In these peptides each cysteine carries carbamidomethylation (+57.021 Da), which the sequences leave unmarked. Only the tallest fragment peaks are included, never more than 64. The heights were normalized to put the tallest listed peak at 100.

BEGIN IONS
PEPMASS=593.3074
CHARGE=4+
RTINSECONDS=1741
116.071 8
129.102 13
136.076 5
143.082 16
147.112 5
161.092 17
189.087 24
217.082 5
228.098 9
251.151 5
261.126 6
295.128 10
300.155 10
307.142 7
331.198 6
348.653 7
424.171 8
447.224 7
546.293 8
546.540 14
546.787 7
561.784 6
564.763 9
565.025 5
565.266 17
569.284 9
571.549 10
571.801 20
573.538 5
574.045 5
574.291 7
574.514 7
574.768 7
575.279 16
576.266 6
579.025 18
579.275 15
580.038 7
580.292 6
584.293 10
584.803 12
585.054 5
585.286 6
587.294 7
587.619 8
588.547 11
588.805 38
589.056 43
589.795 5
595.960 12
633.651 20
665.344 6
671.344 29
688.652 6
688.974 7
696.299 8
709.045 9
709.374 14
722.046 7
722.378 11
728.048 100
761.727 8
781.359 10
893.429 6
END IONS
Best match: STGLILHMRIHTGEKPYECK (90%)
Modifications: only the fixed ones; Monoisotopic mass: 2369.1984 Da; Bond coverage: 9 of 19; Order not fixed by the main ion series: H7-K15, P16-E18
Identified fragments: y18^3 (728.048), precursor-NH3^4 (589.056), precursor-H2O^4 (588.805), y16^3 (671.344), b2 (189.087), y15^3 (633.651), y19^4 M+1 (571.801), a2 (161.092), y17^3 M+1 (709.374), y1-H2O (129.102), y14^3 (595.960), y19^4 (571.549), b3-H2O (228.098), y17^3 (709.045), y19^3 (761.727), y5 (696.299), y2 (307.142), y5^2 (348.653), y14^2 (893.429), int LH (251.151), imm. Y (136.076), y1 (147.112)

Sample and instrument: Recorded for this sample: run type: standard. Fragmentation = HCD. Material: synthetic peptides.